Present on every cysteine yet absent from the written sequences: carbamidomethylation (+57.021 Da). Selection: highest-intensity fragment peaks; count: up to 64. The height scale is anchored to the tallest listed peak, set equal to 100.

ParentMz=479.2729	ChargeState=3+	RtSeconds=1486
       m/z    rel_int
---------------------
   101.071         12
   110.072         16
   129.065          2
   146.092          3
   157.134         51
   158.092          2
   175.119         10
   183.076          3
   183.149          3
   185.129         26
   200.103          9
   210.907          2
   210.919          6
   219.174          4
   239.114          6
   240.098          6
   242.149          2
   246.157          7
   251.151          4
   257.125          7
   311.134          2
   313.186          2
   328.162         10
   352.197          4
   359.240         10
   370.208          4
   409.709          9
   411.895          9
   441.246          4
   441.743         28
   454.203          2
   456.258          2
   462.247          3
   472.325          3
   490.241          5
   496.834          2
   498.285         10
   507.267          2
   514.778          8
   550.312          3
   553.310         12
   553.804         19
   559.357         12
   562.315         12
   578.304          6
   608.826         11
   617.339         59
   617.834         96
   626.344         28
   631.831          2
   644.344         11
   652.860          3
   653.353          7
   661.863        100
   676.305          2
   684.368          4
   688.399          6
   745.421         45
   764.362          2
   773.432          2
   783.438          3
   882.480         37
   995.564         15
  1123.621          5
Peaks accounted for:
ion	m/z
Imm-Q	101.071
Imm-H	110.072
a_2	157.134
y_1-NH3	158.092
y_1	175.119
b_2	185.129
int AQ	200.103
int QL	242.149
y_2	246.157
int LH	251.151
int QQ	257.125
b_3	313.186
int AQQ	328.162
y_3	359.240
int QQL	370.208
b_4	441.246
y_8^2+	441.743
y_4	472.325
y_9^2+	498.285
int QQLH	507.267
y_10-H2O^2+	553.310
y_10-NH3^2+	553.804
y_5	559.357
y_10^2+	562.315
y_11-H2O^2+	617.339
y_11-NH3^2+	617.834
y_11^2+	626.344
y_12-H2O^2+	652.860
y_12-NH3^2+	653.353
y_12^2+	661.863
y_6	688.399
y_7	745.421
y_8	882.480
y_9	995.564
y_10	1123.621
Putative peptide: LAQQLHGESLLAR (firm, 99%)
Formula: C62H106N20O19
Error: +1.8 ppm
Intensity explained: 84%
From protein: THAP domain-containing protein 8 (THAP8, Q8NA92)
Location: 204-216
Measured neutral mass: 1434.797 Da

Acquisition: Sample from Homo sapiens. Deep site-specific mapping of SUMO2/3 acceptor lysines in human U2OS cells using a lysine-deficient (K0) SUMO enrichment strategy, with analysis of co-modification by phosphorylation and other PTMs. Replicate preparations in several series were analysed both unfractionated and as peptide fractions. Digested with trypsin. Fragmentation was done with HCD.